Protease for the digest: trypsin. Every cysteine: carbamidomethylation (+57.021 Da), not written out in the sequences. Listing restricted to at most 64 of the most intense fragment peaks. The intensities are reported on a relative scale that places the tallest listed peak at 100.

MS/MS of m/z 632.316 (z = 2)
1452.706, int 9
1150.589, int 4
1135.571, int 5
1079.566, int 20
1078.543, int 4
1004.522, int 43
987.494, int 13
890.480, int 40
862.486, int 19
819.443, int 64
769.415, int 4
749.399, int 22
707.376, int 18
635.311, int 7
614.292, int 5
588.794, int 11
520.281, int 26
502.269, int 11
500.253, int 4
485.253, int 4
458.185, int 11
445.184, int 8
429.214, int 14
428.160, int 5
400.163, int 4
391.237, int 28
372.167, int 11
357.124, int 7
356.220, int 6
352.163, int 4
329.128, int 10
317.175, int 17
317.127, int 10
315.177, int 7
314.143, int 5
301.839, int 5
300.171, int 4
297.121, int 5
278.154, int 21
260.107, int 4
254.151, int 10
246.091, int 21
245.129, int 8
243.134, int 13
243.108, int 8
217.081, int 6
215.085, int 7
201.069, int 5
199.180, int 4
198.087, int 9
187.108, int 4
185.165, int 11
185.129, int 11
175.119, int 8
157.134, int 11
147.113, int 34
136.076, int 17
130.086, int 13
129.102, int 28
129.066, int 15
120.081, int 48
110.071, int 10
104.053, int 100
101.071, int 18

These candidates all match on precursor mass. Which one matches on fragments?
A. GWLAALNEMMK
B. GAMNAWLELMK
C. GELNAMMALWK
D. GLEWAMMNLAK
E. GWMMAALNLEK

Pick B, GAMNAWLELMK.

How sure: 0.99
Peak annotations: y1 (147.113), y2 (278.154), y3 (391.237), y4 (520.281), y6 (819.443), y7 (890.480), y8 (1004.522), y9 (1135.571), b2 (129.066), b3 (260.107), b5 (445.184), y1-H2O (129.102), y1-NH3 (130.086), y4-H2O (502.269), y8-NH3 (987.494), b4-NH3 (357.124), b5-NH3 (428.160), a2 (101.071), internal-LE (243.134), internal-MN (246.091), internal-WL (300.171), internal-AMN (317.127), internal-LEL (356.220), internal-NAW (372.167), internal-WLE (429.214), internal-NAWL (485.253), internal-AWLE (500.253), imm(M) (104.053)